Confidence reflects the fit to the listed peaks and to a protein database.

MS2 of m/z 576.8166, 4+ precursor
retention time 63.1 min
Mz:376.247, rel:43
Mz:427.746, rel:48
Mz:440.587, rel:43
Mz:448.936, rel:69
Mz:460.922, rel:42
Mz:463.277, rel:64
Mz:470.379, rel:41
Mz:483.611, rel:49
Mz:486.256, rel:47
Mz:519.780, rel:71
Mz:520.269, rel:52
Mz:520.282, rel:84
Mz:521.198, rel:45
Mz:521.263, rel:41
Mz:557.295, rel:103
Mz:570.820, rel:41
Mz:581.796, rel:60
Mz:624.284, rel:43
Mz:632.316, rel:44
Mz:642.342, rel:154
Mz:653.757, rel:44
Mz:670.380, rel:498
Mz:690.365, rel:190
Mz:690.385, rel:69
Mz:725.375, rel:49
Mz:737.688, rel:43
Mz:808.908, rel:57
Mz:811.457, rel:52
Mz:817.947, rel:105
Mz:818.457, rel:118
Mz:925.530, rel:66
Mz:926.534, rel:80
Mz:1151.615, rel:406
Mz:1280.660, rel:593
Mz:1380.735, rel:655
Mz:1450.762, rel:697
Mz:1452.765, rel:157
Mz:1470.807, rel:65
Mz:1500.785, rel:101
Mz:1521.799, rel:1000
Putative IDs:
#1 IKDEAIIAAVELSNRYITER (prob. 90%)
Error: -4.9 ppm | Intensity explained: 64% | Bond coverage: 9 of 19 | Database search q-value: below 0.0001 | Precursor neutral mass: 2303.237 Da
Explained peaks: 519.78 is y8++, 1151.62 is y9, 1280.66 is y10, 690.37 is y11++, 1450.76 is y12, 1521.80 is y13, 817.95 is y14++, 486.26 is b4, 557.30 is b5, 670.38 is b6, 427.75 is b8++, 925.53 is b9, 463.28 is b9++, 632.32 is y10-NH3++, 520.28 is y8++ M+1

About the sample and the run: Digestion protease: trypsin. Which instrument? timsTOF Pro.